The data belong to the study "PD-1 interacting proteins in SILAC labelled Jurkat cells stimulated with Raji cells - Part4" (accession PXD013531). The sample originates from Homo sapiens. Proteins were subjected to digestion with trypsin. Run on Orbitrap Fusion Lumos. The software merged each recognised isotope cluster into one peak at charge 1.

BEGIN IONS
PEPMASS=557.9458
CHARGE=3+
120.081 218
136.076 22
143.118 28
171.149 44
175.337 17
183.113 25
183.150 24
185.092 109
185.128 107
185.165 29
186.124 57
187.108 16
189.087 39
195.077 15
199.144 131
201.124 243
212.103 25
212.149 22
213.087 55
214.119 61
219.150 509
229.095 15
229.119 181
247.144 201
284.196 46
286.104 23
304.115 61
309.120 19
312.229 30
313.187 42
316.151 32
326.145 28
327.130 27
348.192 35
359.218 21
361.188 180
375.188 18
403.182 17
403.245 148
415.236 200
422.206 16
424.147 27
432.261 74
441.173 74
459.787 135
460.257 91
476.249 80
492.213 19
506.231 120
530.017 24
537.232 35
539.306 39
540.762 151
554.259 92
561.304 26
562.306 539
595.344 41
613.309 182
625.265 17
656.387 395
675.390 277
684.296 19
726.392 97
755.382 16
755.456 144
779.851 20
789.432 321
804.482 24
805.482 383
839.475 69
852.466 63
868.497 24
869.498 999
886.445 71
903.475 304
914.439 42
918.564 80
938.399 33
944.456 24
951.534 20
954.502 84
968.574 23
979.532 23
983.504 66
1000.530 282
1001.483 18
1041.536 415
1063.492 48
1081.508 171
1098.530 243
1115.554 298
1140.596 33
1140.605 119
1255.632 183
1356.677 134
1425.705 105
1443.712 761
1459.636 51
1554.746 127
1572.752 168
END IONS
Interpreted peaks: {"y1": 185.13, "y2": 348.19, "y3": 476.25, "y4": 613.31, "y5": 726.39, "y6": 839.48, "y7": 954.50, "y8": 1041.54, "y9": 1140.61, "y10": 1255.63, "y11": 1356.68, "y12": 1443.71, "y13": 1572.75, "b2": 229.12, "b3": 316.15, "y12-H2O": 1425.71, "y13-H2O": 1554.75, "a2": 201.12, "int. STD-H2O": 286.10, "int. STD": 304.12, "int. STDV": 403.18, "Y immonium": 136.08}
Best match: VESTDVSDLLHQYR[Label:13C(6)15N(4)] - very high
Modified residues: a heavy SILAC label on R14
Molecular formula: C65[13C]6H112N16[15N]4O26
Calculated mass: 1670.8139 Da
Precursor error: +1.0 ppm
Explained intensity: 28%
Neutral mass: 1670.816 Da
Stretches of unproven order: none